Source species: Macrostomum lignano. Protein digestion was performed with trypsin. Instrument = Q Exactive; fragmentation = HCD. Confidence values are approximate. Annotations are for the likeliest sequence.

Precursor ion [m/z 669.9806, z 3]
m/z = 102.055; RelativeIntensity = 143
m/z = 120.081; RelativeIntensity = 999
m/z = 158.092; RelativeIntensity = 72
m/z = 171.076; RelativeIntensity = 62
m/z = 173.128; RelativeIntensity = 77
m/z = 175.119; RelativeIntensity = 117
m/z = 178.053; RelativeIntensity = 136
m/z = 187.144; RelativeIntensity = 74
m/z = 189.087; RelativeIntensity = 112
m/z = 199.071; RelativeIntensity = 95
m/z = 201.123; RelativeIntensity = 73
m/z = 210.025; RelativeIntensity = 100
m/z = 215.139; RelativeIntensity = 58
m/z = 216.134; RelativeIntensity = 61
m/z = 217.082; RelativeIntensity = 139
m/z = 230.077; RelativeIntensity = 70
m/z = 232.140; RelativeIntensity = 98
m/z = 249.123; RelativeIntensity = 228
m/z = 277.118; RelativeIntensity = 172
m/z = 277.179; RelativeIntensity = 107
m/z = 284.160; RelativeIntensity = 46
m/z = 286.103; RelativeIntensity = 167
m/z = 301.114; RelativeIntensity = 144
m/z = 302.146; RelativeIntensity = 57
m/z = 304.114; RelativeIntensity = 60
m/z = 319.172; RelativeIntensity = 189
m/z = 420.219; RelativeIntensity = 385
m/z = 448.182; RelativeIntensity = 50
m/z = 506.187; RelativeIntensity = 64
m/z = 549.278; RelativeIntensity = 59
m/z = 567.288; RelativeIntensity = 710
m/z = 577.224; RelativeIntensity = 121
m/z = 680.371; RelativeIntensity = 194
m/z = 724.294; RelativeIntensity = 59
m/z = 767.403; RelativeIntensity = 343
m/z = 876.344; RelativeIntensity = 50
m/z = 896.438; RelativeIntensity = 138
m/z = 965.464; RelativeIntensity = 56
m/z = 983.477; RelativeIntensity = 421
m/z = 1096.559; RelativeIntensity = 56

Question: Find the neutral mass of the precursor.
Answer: The calculation (m/z − 1.00728) × 3 returns 2006.920 Da.

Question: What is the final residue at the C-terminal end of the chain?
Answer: Arginine, written R.

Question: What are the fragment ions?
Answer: {"y1 +R": 175.119, "y2 +G": 232.140, "y3 +S": 319.172, "y4 +T": 420.219, "y5 +F": 567.288, "y6 +L": 680.371, "y7 +S": 767.403, "y8 +E": 896.438, "y9 +S": 983.477, "y10 +I": 1096.559, "b2 +FE": 277.118, "b4 +ND": 506.187, "b5 +A": 577.224, "b6 +F": 724.294, "y1-NH3": 158.092, "y3-NH3": 302.146, "y5-H2O": 549.278, "y9-H2O": 965.464, "a2": 249.123, "internal ST-H2O": 171.076, "internal IS-CO": 173.128, "internal TI-CO": 187.144, "internal ST": 189.087, "internal SE-H2O": 199.071, "internal IS": 201.123, "internal TI": 215.139, "internal SE": 217.082, "internal ND": 230.077, "internal SES-H2O": 286.103, "internal NDA": 301.114, "internal SES": 304.114, "internal NDAF": 448.182, "imm E": 102.055, "imm F": 120.081}

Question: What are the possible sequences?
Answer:
#1 FENDAFSTISESLFTSGR, probability 0.99

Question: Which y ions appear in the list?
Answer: y1, y2, y3, y4, y5, y6, y7, y8, y9 and y10.

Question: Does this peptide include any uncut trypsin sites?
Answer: It has none.

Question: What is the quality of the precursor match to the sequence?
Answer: The computed m/z is 669.9813; the error is therefore -1.1 ppm.

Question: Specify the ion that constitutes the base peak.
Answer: m/z 120.081: imm F, the immonium ion of phenylalanine.